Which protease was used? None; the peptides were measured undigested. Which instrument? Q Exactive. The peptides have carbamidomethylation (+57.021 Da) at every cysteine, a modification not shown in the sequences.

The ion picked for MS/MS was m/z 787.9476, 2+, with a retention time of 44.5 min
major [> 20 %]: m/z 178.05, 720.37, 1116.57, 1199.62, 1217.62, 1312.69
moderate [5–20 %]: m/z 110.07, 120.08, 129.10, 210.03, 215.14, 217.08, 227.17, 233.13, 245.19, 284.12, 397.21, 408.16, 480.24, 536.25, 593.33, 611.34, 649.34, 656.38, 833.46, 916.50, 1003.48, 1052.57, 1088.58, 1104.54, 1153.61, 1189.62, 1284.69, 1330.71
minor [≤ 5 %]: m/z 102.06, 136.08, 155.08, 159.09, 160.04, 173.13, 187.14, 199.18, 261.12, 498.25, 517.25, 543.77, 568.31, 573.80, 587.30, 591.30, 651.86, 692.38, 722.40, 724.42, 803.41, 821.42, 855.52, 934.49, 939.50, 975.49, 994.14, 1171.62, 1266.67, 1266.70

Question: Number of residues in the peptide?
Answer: The peptide has 14 residues.

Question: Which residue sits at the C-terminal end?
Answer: The residue is leucine or isoleucine (L/I).

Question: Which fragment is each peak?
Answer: b11-H2O at 1199.62, b11 at 1217.62, b6 at 720.37, b10 at 1116.57, b12-H2O at 1312.69, b12 at 1330.71, b9 at 1003.48, internal PGEL at 397.21, internal PGE at 284.12, y2 at 245.19, a11 at 1189.62, a10 at 1088.58, b3 at 408.16, b4 at 536.25, b6-CH4SO at 656.38, internal LT at 215.14, a2 at 233.13, b5 at 649.34, internal PGELTI at 611.34, b10-CH4SO at 1052.57, y2-H2O at 227.17, b2 at 261.12, y8 at 855.52, a9 at 975.49, internal PGELT at 498.25, Imm-Y at 136.08, b9-CH4SO at 939.50, internal LT-CO at 187.14, Imm-E at 102.06, b12-CH4SO at 1266.70, b13²⁺ at 722.40, internal PG at 155.08, a6 at 692.38

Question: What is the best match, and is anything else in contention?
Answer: PYM(ox)KLAPGELTIIL
ID confidence: 99%

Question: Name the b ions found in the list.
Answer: b2, b3, b4, b5, b6, b9, b10, b11, b12 and b13.

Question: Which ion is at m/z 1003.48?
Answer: m/z 1003.48 is assigned as b9, that is, the first 9 residues (PYMKLAPGE), charge 1+.

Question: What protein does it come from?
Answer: Apolipoprotein B-100 (APOB, P04114), residues 4550 to 4563.

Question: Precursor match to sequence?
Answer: The m/z calculates to 787.9468, so the error is +1.1 ppm.